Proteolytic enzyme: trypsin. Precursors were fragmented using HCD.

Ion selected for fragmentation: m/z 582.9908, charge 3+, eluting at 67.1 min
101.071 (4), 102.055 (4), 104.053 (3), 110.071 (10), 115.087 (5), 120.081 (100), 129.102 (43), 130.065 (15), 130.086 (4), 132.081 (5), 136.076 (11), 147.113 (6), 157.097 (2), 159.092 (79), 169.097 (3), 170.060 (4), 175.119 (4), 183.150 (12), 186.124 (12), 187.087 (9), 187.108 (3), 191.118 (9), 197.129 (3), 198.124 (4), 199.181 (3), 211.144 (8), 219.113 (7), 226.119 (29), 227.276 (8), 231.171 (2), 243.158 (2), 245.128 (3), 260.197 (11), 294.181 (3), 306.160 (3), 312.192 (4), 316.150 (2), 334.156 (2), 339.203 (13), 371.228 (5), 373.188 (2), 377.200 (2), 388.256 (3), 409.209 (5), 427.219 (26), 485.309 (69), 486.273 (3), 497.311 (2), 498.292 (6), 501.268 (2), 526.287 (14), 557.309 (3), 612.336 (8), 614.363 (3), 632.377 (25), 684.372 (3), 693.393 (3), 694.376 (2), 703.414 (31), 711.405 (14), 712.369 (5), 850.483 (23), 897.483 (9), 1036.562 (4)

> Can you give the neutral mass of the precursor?
The calculation (m/z − 1.00728) × 3 returns 1745.951 Da.

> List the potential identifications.
GKPLTDVWFAFPQLK
Confidence: confident

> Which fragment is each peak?
y1 147.113 | y2 260.197 | y3 388.256 | y4 485.309 | y4++ 243.158 | y5 632.377 | y6 703.414 | y7 850.483 | y8 1036.562 | b2 186.124 | b5 497.311 | b6 612.336 | b7 711.405 | b8 897.483 | y1-H2O 129.102 | y1-NH3 130.086 | y3-NH3 371.228 | b2-NH3 169.097 | b7-H2O 693.393 | b7-NH3 694.376 | internal PL-CO 183.150 | internal FA-CO 191.118 | internal PQ-CO 198.124 | internal PL 211.144 | internal FA 219.113 | internal PQ 226.119 | internal FP 245.128 | internal PLT-H2O 294.181 | internal WF-CO 306.160 | internal PLT 312.192 | internal TDV 316.150 | internal WF 334.156 | internal PQL 339.203 | internal FPQ 373.188 | internal PLTD 427.219 | internal FPQL 486.273 | internal PLTDV 526.287 | internal PLTDVW 712.369 | Imm-Q 101.071 | Imm-F 120.081 | Imm-W 159.092

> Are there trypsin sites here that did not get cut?
None.

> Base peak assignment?
The m/z 120.081 peak is Imm-F, meaning the immonium ion of phenylalanine.

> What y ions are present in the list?
y1, y2, y3, y4, y5, y6, y7 and y8.

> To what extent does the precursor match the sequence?
The mass error is +0.1 ppm, as the calculated m/z is 582.9908.